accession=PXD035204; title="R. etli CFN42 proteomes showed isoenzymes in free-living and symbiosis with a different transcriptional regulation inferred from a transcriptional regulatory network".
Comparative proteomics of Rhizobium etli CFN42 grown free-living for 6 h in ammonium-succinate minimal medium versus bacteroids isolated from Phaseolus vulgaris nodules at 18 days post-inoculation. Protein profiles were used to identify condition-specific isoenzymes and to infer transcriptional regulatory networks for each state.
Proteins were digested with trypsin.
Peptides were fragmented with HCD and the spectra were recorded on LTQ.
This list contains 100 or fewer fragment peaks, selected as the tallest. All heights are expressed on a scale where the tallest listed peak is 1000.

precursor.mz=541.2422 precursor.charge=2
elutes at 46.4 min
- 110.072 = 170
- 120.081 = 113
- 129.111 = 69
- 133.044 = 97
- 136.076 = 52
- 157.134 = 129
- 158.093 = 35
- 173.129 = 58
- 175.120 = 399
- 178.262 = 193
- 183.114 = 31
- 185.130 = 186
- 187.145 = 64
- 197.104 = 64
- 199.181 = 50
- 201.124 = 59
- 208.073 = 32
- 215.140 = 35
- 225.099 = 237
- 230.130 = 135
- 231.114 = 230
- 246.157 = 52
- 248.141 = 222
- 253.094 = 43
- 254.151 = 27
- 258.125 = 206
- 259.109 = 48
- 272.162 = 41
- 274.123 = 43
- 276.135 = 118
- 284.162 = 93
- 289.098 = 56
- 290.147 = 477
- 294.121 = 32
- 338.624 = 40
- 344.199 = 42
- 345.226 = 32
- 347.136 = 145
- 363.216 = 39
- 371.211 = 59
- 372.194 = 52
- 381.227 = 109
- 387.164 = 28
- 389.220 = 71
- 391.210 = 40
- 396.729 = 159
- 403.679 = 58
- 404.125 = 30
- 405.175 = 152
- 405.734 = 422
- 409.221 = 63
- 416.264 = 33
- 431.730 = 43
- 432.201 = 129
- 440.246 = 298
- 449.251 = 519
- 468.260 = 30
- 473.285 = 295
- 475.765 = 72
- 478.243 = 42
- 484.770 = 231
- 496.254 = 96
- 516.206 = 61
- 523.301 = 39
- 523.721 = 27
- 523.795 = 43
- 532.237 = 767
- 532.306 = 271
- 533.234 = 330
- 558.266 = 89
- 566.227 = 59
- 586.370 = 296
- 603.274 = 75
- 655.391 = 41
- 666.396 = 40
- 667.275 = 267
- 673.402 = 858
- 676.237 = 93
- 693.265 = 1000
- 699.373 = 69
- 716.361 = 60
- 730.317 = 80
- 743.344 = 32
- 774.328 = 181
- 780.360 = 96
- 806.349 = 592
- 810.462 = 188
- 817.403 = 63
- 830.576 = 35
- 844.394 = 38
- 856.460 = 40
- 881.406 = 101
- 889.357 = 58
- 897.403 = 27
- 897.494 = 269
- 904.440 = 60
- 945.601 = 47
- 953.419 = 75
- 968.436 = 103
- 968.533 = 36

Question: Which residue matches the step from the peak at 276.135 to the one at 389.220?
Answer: Gap: 113.085 | Match: leucine or isoleucine (L/I) | Residue mass: 113.084

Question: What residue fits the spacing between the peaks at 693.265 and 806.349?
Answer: For a gap of 113.084, the match is leucine or isoleucine (L/I), with residue mass 113.084.

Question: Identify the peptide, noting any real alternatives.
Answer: QFIC(cam)QDDR (confident, 99%)

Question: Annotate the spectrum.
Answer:
y(1) 175.12
y(2) 290.15
y(3) 405.18
y(4) 533.23
y(5) 693.27
y(5)++ 347.14
y(6) 806.35
y(6)++ 403.68
y(7) 953.42
b(2) 276.14
b(3) 389.22
y(1)-NH3 158.09
y(3)-H2O 387.16
y(4)-NH3 516.21
y(5)-NH3 676.24
y(5)-NH3++ 338.62
b(2)-H2O 258.13
b(2)-NH3 259.11
b(3)-H2O 371.21
b(3)-NH3 372.19
b(6)-H2O 774.33
b(7)-H2O 889.36
a(2) 248.14
prec-H2O++ 532.24
internal C(cam)QD 404.13
immonium F 120.08
immonium C(cam) 133.04
Likely co-fragmented peptide: LASHSLGAGLR (2+, m/z 541.31): b(2) 185.13, b(3) 272.16, y(3) 345.23, b(4) 409.22, y(4) 416.26, y(5) 473.29, b(5) 496.25, y(6) 586.37, y(7) 673.40, y(8) 810.46, y(9) 897.49, y(10) 968.53